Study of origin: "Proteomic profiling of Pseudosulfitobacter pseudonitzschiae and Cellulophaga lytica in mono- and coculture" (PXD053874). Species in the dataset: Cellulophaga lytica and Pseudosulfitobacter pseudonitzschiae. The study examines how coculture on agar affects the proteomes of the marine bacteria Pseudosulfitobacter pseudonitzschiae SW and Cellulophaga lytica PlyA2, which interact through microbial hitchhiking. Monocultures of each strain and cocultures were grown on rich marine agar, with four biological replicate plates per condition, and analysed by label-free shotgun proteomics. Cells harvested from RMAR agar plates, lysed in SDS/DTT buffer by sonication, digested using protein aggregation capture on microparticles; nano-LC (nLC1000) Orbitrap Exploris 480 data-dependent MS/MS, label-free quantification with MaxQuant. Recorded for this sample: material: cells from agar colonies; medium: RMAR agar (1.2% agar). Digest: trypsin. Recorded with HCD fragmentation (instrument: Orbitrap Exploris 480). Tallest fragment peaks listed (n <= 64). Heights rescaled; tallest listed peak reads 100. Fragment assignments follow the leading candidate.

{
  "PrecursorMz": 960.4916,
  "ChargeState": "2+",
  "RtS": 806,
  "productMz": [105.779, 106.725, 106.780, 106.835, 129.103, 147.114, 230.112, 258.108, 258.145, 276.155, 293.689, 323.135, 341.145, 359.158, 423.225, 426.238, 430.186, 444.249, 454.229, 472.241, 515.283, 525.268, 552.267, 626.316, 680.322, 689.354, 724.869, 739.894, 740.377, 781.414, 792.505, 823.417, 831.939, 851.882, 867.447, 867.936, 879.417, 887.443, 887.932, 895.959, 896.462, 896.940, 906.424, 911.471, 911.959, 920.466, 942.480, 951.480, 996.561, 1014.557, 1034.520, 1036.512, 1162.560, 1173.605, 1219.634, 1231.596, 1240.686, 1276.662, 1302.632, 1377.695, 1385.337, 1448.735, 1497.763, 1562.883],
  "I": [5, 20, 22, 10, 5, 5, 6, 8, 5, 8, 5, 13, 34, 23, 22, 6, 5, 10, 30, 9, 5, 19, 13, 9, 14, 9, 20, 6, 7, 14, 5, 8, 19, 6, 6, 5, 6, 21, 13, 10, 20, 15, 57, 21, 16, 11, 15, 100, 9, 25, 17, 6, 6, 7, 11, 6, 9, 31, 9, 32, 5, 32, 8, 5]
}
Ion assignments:
y1 147.11
y2 276.16
y3 423.23
y4 552.27
y6 680.32
y8 906.42
y9 1034.52
y11 1219.63
y12 1276.66
y13 1377.70
y13^2 689.35
y14 1448.74
y14^2 724.87
y15^2 781.41
y16^2 831.94
y17^2 867.45
y18^2 895.96
b3 258.11
b4 359.16
b5 472.24
b11 1014.56
b16 1497.76
b18^2 887.44
y1-H2O 129.10
y2-H2O 258.15
y16-NH3^2 823.42
b4-H2O 341.15
b5-H2O 454.23
b6-H2O 525.27
b7-H2O 626.32
b11-H2O 996.56
b16-H2O^2 740.38
a3 230.11
parent-H2O^2 951.48
y18^2 M+1 896.46
Putative peptide: EGATIATGGKKPEGAEFEK, probability 99%
Mods: none
Formula: C83H134N22O30
Theoretical neutral mass: 1918.9636 Da
Precursor mass error: +2.6 ppm
Share of listed intensity explained: 71%
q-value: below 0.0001
Protein's organism: Cellulophaga lytica
Residues the ladder does not order: G9-K10, P12-E13, G14-A15